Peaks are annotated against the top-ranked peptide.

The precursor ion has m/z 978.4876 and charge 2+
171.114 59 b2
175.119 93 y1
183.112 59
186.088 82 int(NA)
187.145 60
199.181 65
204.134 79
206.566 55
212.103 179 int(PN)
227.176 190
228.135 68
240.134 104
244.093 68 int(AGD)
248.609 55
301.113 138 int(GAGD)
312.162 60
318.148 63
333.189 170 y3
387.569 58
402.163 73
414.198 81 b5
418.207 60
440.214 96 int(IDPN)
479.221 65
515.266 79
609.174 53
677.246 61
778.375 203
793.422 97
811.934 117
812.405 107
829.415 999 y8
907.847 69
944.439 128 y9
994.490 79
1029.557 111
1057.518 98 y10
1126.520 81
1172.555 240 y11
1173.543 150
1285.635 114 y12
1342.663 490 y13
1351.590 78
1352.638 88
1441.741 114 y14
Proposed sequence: LGAGDTVGIDIDPNAVDASR [0.99]
Elemental formula: C81H134N24O32 | Error: +0.5 ppm | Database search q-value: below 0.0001 | Measured neutral mass: 1954.961 Da

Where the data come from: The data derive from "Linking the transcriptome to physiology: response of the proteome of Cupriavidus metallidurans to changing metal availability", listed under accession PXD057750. Sample origin: Cupriavidus metallidurans CH34. The sample: medium: Tris-buffered mineral salt medium with sodium gluconate. Digestion was done with trypsin. MS instrument: Orbitrap Exploris 480 | fragmentation: HCD.